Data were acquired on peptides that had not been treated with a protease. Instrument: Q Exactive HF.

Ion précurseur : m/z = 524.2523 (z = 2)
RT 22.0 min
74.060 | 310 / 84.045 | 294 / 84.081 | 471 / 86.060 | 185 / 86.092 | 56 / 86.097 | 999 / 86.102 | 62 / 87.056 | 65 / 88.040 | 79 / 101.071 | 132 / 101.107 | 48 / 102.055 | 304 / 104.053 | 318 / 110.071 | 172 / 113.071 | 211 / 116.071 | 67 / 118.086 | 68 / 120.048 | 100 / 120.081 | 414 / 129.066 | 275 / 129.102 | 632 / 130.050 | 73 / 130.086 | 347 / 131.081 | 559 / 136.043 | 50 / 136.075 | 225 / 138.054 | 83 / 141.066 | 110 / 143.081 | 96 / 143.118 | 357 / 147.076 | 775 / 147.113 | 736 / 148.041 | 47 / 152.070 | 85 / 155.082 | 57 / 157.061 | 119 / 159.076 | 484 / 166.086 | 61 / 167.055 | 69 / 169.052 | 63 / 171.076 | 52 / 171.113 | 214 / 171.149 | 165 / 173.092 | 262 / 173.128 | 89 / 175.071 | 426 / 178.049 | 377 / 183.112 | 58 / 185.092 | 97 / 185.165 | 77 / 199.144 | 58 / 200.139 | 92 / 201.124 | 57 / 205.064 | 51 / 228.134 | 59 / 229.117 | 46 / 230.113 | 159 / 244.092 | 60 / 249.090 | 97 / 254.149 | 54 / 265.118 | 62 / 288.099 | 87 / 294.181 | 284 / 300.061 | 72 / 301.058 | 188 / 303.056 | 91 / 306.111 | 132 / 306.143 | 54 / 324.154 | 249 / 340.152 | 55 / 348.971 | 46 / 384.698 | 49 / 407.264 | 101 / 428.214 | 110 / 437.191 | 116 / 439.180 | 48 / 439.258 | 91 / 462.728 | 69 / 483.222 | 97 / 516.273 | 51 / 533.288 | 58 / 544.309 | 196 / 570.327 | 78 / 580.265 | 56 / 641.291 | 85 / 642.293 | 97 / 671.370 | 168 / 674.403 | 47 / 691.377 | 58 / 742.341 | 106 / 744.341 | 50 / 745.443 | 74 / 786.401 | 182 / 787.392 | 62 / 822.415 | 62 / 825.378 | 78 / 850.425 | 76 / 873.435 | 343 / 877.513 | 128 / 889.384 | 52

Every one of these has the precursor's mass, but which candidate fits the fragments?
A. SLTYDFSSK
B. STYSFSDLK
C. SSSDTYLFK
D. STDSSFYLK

It's C: SSSDTYLFK. Matching the b and y ions to the spectrum gives 3 for A, 2 for B, 8 for C and 2 for D.

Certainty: 99%
Annotated peaks: 147.11 y1+, 294.18 y2+, 407.26 y3+, 570.33 y4+, 671.37 y5+, 786.40 y6+, 873.44 y7+, 175.07 b2+, 129.10 y1-H2O+, 130.09 y1-NH3+, 384.70 y6-H2O++, 428.21 y7-H2O++, 157.06 b2-H2O+, 244.09 b3-H2O+, 147.08 a2+, 74.06 immonium T, 84.08 immonium K-NH3, 86.10 immonium L/I, 88.04 immonium D, 101.11 immonium K, 120.08 immonium F, 136.08 immonium Y